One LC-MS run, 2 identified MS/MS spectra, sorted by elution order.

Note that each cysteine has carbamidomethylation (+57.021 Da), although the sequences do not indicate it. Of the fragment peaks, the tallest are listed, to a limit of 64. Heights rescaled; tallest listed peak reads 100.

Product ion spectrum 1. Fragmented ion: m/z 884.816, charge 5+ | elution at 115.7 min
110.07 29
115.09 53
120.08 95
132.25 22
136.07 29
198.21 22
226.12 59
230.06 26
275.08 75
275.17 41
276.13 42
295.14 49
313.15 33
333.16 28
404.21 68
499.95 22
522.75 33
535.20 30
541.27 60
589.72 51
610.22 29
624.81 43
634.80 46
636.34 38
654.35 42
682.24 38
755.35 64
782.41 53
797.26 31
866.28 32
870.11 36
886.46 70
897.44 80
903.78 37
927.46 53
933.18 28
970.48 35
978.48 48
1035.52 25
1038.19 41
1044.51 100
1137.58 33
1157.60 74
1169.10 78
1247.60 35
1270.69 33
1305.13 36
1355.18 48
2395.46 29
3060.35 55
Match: CNPYM[+15.9949]DSPQSIGFQATISAPHM[+15.9949]HAYALELLFDQLHEGAK [90%]
Theoretical neutral mass: 4419.0399 Da; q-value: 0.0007; Order not fixed by the main ion series: C1-N2, P3-Y4, S7-I17, S18-E28, G37-K39
Fragment assignments: 110.07 = imm H; 120.08 = imm F; 136.07 = imm Y; 226.12 = int. PQ; 275.08 = b2; 275.17 = y3; 276.13 = int. FQ; 295.14 = int. SPQ-18; 313.15 = int. SPQ; 333.16 = int. GFQ; 404.21 = y4; 522.75 = y9(2+); 535.20 = b4; 541.27 = y5; 636.34 = y6-18; 654.35 = y6; 682.24 = b5; 782.41 = y7; 797.26 = b6; 866.28 = b7-18; 897.44 = y8; 1044.51 = y9; 1157.60 = y10; 1247.60 = y22(2+); 1270.69 = y11

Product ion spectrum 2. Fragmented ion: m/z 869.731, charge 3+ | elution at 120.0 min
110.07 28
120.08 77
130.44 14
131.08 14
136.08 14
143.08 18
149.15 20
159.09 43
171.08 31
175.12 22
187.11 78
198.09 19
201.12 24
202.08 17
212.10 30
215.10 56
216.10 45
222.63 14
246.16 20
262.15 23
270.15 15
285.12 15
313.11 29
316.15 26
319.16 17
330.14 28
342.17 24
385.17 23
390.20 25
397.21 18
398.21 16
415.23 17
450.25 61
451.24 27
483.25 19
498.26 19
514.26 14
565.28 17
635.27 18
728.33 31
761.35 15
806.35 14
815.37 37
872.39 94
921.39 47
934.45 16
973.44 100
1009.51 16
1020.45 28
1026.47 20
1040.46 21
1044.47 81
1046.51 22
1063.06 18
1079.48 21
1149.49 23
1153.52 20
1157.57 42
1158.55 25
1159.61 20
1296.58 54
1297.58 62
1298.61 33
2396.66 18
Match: DVTSLDWNSDGTLLAM[+15.9949]GSYDGFAR [90%]
Theoretical neutral mass: 2606.1595 Da; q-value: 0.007; Order not fixed by the main ion series: D1-V2, S4-M16, G21-F22
Fragment assignments: 120.08 = imm F; 136.08 = imm Y; 159.09 = imm W; 175.12 = y1; 187.11 = a2; 215.10 = b2; 246.16 = y2; 316.15 = b3; 385.17 = b4-18; 450.25 = y4; 498.26 = b5-18; 565.28 = y5; 728.33 = y6; 815.37 = y7; 872.39 = y8; 1026.47 = y10-64; 1298.61 = y12-18

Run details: The enzyme used for digestion was trypsin. Fragmentation method: HCD.